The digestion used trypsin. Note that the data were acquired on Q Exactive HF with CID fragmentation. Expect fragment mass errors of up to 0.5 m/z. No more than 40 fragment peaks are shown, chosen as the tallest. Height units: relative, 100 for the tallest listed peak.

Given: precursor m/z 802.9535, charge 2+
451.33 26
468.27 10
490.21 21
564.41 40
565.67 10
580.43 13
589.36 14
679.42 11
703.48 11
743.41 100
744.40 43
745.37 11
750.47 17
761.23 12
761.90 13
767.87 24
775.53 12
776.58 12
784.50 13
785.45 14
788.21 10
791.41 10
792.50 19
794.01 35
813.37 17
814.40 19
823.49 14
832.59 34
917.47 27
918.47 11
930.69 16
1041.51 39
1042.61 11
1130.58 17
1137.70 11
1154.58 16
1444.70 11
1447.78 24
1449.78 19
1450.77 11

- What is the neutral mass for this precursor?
  1603.892 Da, calculated as (m/z − 1.00728) × 2.

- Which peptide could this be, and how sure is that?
  [TMTpro]-YTEDLDIK[TMTpro] (confidence 0.99)

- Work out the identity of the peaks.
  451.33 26 y1+
468.27 10 b1+
490.21 21 ?
564.41 40 y2+
565.67 10 ?
580.43 13 ?
589.36 14 ?
679.42 11 y3+
703.48 11 ?
743.41 100 ?
744.40 43 ?
745.37 11 ?
750.47 17 ?
761.23 12 ?
761.90 13 ?
767.87 24 ?
775.53 12 y4-NH3+
776.58 12 ?
784.50 13 ?
785.45 14 a4+
788.21 10 ?
791.41 10 ?
792.50 19 y4+
794.01 35 prec-H2O++
813.37 17 b4+
814.40 19 ?
823.49 14 ?
832.59 34 ?
917.47 27 ?
918.47 11 ?
930.69 16 ?
1041.51 39 b6+
1042.61 11 b6+ iso1
1130.58 17 ?
1137.70 11 y7+
1154.58 16 b7+
1444.70 11 ?
1447.78 24 ?
1449.78 19 ?
1450.77 11 ?

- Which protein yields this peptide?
  Chromodomain-helicase-DNA-binding protein 8 (CHD8, Q9HCK8), residues 585 to 592.

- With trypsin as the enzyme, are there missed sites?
  None.

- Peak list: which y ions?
  y1, y2, y3, y4 and y7.

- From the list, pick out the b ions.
  b1, b4, b6 and b7.